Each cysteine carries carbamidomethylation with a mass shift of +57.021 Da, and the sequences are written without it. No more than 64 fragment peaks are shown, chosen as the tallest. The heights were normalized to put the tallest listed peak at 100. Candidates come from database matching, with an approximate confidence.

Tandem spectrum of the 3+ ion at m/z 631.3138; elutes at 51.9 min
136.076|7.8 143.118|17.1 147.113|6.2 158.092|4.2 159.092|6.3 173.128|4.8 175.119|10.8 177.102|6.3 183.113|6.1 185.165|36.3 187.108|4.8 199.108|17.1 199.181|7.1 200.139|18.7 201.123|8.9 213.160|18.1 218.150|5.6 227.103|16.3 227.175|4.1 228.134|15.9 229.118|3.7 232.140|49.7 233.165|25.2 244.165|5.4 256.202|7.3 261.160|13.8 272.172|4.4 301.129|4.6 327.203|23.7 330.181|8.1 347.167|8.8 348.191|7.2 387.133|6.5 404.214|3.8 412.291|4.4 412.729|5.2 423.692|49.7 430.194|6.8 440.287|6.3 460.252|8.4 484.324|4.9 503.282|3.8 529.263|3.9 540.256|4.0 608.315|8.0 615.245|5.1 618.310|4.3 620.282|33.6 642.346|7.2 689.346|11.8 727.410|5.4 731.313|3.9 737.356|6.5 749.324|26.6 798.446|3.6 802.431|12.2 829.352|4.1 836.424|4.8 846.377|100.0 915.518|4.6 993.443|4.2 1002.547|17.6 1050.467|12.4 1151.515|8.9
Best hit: VINISDVTGFPECLDGR (0.99)
Formula: C81H130N22O28S
Calculated monoisotopic mass: 1890.9146 Da
Share of listed intensity explained: 68%
Cleavages seen: 14 of 16
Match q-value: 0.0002
From protein: Bifunctional purine biosynthesis protein PurH (purH, A3DEU9)
Taxon: Acetivibrio thermocellus
Observed mass: 1890.920 Da
Residues the ladder does not order: V1-I2, S5-D6
Fragment annotation:
y1: 175.12
y2: 232.14
y3: 347.17
y4: 460.25
y5: 620.28
y6: 749.32
y7: 846.38
y7++: 423.69
y8: 993.44
y9: 1050.47
y10: 1151.52
b2: 213.16
b3: 327.20
b4: 440.29
b6: 642.35
y1-NH3: 158.09
y6-H2O: 731.31
y7-NH3: 829.35
a2: 185.17
a4: 412.29
IS-CO internal: 173.13
IS-H2O internal: 183.11
PE-CO internal: 199.11
IN-CO internal: 200.14
IS internal: 201.12
PE internal: 227.10
IN internal: 228.13
LD internal: 229.12
PEC internal: 387.13
NISD internal: 430.19
PECLD internal: 615.25

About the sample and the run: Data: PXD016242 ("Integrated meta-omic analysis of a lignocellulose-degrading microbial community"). Sample conditions: organism: SEM1b microbial consortium (Ruminiclostridium thermocellum, Coprothermobacter proteolyticus, Methanothermobacter thermautotrophicus and others); material: cells from culture; medium: spruce cellulose medium; time: 23 h. Protease: trypsin. Peptides were fragmented with HCD and the spectra were recorded on Q Exactive.